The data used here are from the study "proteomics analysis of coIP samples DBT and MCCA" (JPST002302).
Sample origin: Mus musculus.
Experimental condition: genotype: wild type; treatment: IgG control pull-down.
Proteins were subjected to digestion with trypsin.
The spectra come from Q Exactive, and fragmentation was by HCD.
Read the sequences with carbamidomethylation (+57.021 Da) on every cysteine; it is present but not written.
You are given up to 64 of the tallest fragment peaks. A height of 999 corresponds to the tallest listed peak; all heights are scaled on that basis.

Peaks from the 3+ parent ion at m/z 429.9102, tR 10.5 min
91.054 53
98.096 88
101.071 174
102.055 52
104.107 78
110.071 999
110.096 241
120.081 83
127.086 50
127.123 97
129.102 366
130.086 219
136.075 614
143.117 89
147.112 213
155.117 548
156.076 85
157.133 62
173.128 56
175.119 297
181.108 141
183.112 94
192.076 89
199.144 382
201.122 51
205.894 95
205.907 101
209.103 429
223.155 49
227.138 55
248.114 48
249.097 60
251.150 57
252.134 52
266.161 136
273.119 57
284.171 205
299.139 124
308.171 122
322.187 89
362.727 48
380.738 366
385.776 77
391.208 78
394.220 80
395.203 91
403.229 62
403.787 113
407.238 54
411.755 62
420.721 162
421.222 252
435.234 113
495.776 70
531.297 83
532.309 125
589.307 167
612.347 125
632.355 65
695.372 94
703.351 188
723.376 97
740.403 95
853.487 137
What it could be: {"[Delta:H(2)C(2)]-TVAHIQTVQHK": 0.60}
Observed mass: 1286.709 Da
Peak assignments:
imm. Q	101.071
imm. H	110.071
y1-H2O+	129.102
y1-NH3+	130.086
y1+	147.112
a2+	199.144
b2+	227.138
y2-H2O+	266.161
y2+	284.171
int. VAH	308.171
int. AHI	322.187
y3-H2O+	394.220
y3-NH3+	395.203
a4+	407.238
b4+	435.234
y8++	495.776
y9++	531.297
y5+	612.347
y6-NH3+	723.376
y6+	740.403
y7+	853.487